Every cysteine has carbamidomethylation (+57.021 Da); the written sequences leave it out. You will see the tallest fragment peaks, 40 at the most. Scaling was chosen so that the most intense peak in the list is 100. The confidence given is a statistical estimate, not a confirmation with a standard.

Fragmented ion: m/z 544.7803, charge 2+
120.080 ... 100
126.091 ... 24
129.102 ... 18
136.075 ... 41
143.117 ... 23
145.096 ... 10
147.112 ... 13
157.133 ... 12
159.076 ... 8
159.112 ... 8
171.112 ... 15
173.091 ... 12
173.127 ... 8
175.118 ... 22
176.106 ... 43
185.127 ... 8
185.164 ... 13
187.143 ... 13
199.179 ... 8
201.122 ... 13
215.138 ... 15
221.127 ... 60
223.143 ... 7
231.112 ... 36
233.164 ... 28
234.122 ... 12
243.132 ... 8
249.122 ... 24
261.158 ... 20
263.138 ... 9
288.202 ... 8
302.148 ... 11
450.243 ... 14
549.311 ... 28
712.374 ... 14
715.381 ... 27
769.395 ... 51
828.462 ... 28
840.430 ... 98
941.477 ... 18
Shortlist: {"FTAGYVQFR": "99%"}
Modifications: none; Chemical formula: C52H73N13O13; Matched intensity: 59%; Measured neutral mass: 1087.546 Da; Cleavage: one end was not made by the enzyme
Matched peaks:
175.12	y1
450.24	y3
549.31	y4
712.37	y5
769.40	y6
840.43	y7
941.48	y8
249.12	b2
231.11	b2-H2O
302.15	b3-H2O
221.13	a2
145.10	int TA-CO
173.09	int TA
263.14	int YV
120.08	imm(F)
136.08	imm(Y)

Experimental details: Fecal and culture pellets lysed in SDS/DTT with sonication, TCA/acetone precipitation, urea resolubilisation, iodoacetamide alkylation, FASP trypsin digestion, desalting; spike-in mixes analysed by nanoLC-MS/MS (XSelect CSH C18) on Orbitrap Fusion in DDA mode. Sample conditions: organism: mouse gut microbiome with Escherichia coli spike-in; material: feces peptides spiked with E. coli peptides; treatment: 13C-labeled E. coli peptide spike-in; dose: 50 atom% 13C. Digested with trypsin. Instrument: Orbitrap Fusion; fragmentation: HCD.